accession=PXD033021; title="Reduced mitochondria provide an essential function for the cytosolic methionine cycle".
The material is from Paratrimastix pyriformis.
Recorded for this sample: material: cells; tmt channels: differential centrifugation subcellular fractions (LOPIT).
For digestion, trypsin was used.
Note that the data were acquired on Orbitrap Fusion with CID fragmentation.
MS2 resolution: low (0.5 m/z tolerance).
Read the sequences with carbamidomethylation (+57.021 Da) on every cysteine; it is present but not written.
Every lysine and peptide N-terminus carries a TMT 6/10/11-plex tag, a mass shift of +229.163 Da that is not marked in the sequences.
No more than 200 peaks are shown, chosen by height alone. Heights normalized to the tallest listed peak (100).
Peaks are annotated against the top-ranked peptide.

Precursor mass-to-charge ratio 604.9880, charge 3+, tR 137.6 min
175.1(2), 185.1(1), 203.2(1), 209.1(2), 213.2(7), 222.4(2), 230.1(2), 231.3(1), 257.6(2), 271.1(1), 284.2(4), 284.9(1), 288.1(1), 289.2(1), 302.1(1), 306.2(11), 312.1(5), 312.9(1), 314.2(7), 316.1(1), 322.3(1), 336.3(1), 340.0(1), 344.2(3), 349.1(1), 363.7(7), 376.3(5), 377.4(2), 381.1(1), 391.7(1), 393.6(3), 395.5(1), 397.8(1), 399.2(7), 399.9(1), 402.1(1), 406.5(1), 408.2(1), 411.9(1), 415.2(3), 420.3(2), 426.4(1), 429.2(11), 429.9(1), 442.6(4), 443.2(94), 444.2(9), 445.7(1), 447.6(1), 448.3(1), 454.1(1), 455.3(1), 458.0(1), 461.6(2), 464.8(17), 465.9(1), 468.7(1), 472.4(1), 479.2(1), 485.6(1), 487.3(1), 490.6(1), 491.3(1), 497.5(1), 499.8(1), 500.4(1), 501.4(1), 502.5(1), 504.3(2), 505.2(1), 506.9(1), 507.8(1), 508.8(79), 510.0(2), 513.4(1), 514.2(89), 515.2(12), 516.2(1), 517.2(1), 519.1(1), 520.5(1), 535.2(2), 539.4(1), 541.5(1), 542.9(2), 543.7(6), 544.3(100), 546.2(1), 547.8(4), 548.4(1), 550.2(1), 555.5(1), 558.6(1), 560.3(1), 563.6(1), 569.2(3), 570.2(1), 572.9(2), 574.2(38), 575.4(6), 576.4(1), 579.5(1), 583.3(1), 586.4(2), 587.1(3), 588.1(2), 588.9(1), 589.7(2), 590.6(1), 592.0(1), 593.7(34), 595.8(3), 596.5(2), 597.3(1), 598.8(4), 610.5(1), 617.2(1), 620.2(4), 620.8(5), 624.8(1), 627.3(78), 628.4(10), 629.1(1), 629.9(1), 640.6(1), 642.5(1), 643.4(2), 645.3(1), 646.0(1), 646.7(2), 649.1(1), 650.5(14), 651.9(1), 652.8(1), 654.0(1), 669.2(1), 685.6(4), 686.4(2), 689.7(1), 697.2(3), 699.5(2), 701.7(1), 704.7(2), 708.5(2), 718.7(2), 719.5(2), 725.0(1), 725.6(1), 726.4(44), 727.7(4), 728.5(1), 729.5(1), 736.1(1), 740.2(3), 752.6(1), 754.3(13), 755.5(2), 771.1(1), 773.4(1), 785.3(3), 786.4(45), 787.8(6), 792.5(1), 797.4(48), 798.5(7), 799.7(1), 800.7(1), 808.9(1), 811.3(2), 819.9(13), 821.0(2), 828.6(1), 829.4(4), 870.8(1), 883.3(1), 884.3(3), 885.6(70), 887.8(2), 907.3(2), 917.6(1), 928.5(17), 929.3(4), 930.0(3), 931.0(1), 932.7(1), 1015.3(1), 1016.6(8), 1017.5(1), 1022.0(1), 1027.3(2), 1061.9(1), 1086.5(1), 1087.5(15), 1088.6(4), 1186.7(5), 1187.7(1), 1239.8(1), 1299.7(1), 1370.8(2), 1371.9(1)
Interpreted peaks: y1 (175.1), y2 (306.2), y5++ (314.2), b1 (344.2), y6++ (363.7), y7++ (399.2), a2 (415.2), y3 or b2 (443.2), y8++ (464.8), b7++ (508.8), y4 (514.2), y4 iso1 (515.2), b8++ (544.3), b3 (574.2), b3 iso1 (575.4), b9++ (593.7), y5 (627.3), y5 iso1 (628.4), b10++ (650.5), y6 (726.4), b12++ (754.3), b5 (786.4), y7 (797.4), y7 iso1 (798.5), b13++ (819.9), b6 (885.6), y8 (928.5), y8 iso1 (929.3), b7 (1016.6), b7 iso1 (1017.5), b8 (1087.5), b8 iso1 (1088.6), b9 (1186.7), b9 iso1 (1187.7)
Likeliest peptide: NVMPDVMAVLAHMR - very strong, 99%
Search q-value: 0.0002